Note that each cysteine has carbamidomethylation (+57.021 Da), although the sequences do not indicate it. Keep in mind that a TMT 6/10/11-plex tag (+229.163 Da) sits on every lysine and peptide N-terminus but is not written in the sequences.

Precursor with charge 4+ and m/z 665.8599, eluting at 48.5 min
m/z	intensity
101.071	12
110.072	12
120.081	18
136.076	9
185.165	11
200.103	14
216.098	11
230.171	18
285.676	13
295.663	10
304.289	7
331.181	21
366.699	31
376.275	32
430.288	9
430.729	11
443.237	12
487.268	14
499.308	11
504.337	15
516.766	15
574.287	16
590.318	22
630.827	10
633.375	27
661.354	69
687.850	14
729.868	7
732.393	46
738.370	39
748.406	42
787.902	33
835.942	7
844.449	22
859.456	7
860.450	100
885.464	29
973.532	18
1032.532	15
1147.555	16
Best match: SICAAQILVTNLDFHDEQK
Match confidence: 99%
Modified residues: only the fixed ones
Formula: C111[13C]8H192N28[15N]2O36S
Calculated mass: 2659.4045 Da
Matched intensity: 83%
Bond coverage: 17 of 18
Organism: Rattus norvegicus
Specificity: one end was not made by the enzyme
Peak labels:
ion	m/z
imm. Q	101.071
imm. H	110.072
imm. F	120.081
int(AQ)	200.103
int(TN)	216.098
whole tag	230.171
y1	376.275
b2	430.288
y5 2+	443.237
y2	504.337
y6 2+	516.766
y7 2+	574.287
b3	590.318
y8 2+	630.827
y3	633.375
b4	661.354
y9 2+	687.850
y10-NH3 2+	729.868
b5	732.393
y10 2+	738.370
y4	748.406
y11 2+	787.902
y12-NH3 2+	835.942
y12 2+	844.449
b6	860.450
y5	885.464
b7	973.532
y6	1032.532
y7	1147.555

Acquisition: Organism of origin: Rattus norvegicus. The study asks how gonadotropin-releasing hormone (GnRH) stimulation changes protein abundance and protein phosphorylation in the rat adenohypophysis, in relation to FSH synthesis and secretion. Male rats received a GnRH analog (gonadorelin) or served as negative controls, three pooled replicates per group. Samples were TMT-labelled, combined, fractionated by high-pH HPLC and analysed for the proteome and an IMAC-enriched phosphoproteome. Conditions of this sample: material: adenohypophysis; multiplexed conditions: negative control and GnRH (gonadorelin) treated. The proteins underwent trypsin digestion. Run on Q Exactive HF, fragmented with HCD.